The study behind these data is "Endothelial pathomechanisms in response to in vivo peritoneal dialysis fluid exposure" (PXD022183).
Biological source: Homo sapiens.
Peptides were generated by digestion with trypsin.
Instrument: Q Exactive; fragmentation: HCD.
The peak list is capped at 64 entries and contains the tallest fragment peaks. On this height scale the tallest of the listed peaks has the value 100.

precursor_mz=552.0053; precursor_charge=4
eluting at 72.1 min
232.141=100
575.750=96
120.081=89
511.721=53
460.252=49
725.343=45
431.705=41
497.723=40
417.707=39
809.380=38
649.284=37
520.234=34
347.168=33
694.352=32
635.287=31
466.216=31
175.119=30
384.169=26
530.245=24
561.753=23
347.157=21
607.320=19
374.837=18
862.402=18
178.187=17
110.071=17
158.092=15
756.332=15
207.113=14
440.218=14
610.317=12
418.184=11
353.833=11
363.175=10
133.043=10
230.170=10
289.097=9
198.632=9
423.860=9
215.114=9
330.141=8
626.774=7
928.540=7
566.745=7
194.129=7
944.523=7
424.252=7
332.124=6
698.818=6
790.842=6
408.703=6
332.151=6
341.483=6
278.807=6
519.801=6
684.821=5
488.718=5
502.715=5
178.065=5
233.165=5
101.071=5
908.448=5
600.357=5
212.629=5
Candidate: [+229.1629]-GHGEDHC[+57.0215]QFVDSFLDGR [0.99]
PTMs: a TMT 6/10/11-plex tag on the N-terminus and carbamidomethylation on C7 | Bonds covered: 14 of 16 | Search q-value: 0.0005 | From protein: Target of Nesh-SH3 (ABI3BP, Q7Z7G0) | Position in protein: 1000-1016 | Protein's organism: Homo sapiens | Observed mass: 2203.992 Da | Order not fixed by the main ion series: G1-H2, G3-E4
Identified fragments:
232.14	y(2)
575.75	b(8)(2+)
120.08	Imm-F
511.72	b(7)(2+)
460.25	y(4)
725.34	b(5)
431.71	b(6)(2+)
809.38	y(7)
649.28	b(9)(2+)
347.17	y(3)
694.35	y(6)
466.22	b(10)(3+)
175.12	y(1)
384.17	b(8)(3+)
607.32	y(5)
862.40	b(6)
110.07	Imm-H
158.09	y(1)-NH3
756.33	b(11)(2+)
610.32	b(4)
363.18	b(5)(2+)
133.04	Imm-C(cam)
230.17	whole tag
289.10	internal C[+57.0215]Q
215.11	y(2)-NH3
330.14	y(3)-NH3
566.75	b(8)-H2O(2+)
424.25	b(2)
698.82	b(10)(2+)
790.84	b(12)-H2O(2+)
341.48	b(7)(3+)
502.72	b(7)-H2O(2+)
101.07	Imm-Q
908.45	y(8)
212.63	b(2)(2+)